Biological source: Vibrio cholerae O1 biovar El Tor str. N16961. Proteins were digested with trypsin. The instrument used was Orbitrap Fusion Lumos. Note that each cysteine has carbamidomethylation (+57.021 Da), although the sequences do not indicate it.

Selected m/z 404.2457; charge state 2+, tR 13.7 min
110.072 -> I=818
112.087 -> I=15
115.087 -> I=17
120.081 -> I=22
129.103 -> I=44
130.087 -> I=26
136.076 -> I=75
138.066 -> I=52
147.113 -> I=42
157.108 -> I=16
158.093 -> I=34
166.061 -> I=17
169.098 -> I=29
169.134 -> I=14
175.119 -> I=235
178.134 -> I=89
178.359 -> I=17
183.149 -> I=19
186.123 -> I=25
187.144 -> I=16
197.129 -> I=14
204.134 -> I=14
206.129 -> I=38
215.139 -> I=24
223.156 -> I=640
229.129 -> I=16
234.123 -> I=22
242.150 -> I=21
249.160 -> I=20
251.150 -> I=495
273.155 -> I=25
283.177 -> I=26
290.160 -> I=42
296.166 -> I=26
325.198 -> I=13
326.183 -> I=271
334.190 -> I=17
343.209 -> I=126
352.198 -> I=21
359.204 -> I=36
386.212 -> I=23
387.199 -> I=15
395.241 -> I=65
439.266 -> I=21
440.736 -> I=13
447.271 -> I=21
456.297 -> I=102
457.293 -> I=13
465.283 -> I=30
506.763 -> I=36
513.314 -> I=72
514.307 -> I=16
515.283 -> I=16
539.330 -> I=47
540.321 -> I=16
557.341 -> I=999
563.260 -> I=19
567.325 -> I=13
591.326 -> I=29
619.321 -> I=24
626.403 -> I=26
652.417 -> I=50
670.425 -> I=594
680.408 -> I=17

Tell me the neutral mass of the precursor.
Result 806.477 Da; calc: (m/z − 1.00728) × 2.

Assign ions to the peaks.
110.072: imm(H); 112.087: imm(R-NH3); 157.108: y1-H2O; 158.093: y1-NH3; 169.098: internal PA; 175.119: y1; 187.144: internal LT-CO; 197.129: internal LT-H2O; 215.139: internal LT; 223.156: a2; 229.129: y2-NH3; 251.150: b2; 325.198: y3-H2O; 326.183: y3-NH3; 334.190: b3-H2O; 343.209: y3; 352.198: b3; 395.241: precursor-H2O^2; 439.266: y4-NH3; 447.271: b4-H2O; 456.297: y4; 465.283: b4; 539.330: y5-H2O; 557.341: y5; 652.417: y6-H2O; 670.425: y6

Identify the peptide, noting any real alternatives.
HLTLPAR
Assignment confidence: near certain

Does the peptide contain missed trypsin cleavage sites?
No, none.